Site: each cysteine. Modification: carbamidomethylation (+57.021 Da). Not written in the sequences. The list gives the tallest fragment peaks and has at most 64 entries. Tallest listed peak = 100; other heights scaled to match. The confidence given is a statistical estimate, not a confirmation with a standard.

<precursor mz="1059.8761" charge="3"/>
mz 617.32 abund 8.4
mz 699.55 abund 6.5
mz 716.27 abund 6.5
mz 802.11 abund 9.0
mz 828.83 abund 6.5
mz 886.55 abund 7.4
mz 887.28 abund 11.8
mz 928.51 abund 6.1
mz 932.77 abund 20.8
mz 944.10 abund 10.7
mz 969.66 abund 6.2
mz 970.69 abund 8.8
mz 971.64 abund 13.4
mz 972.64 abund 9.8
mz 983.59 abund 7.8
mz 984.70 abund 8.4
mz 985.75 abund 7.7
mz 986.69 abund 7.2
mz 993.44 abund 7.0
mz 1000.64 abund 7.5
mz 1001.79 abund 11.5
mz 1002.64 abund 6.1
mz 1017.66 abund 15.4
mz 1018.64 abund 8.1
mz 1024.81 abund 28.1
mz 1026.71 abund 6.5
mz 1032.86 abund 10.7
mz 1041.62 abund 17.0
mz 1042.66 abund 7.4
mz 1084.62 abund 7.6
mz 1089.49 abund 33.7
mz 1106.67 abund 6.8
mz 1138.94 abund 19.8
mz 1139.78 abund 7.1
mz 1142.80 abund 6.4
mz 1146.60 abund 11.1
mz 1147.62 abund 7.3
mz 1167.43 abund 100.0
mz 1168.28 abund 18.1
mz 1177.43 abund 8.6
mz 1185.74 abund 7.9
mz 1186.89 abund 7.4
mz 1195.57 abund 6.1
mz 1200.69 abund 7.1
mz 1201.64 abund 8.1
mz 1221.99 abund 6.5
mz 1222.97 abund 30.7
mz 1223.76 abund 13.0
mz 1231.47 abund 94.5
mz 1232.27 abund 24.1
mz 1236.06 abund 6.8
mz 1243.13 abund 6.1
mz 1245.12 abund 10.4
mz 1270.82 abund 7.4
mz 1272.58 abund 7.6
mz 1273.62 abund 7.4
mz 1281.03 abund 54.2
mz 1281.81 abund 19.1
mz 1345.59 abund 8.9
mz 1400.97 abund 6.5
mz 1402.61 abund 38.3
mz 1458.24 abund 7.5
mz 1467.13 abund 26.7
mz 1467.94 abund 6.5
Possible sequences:
1. MIENEVQGVEYIAVNTDAQALN(deam)LSKAEVK | low, 45%
2. MIENEVQGVEYIAVNTDAQ(deam)ALNLSKAEVK | very low, 30%
3. MIENEVQGVEYIAVN(deam)TDAQALNLSKAEVK | very low, 10%
From protein: Cell division protein FtsZ (ftsZ, P17865) | Residues: 30-58 | Measured neutral mass: 3176.606 Da
Ions assigned (best match): {"b5": 617.32, "b6": 716.27, "y15²⁺": 802.11, "y17²⁺ or b16-H2O²⁺": 887.28, "y9-H2O": 984.70, "b9": 1000.64, "y20²⁺": 1089.49, "y21²⁺": 1138.94, "y22²⁺": 1167.43, "y11": 1201.64, "y23²⁺": 1231.47, "y24²⁺": 1281.03, "y25²⁺": 1345.59, "y26²⁺ or b26²⁺": 1402.61, "y27²⁺ or b27²⁺": 1467.13}

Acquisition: The sample was obtained from Bacillus subtilis subsp. subtilis str. 168. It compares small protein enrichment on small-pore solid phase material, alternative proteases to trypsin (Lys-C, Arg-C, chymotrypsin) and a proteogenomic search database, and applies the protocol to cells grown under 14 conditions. The sample: strain: 168 trp+; material: cells (intracellular proteins); extract: Arg-C digest; method: LTQ Orbitrap Elite, CID. The enzyme used for digestion was trypsin. Fragmentation by CID. Fragments were measured at unit resolution, so match them within 0.5 m/z.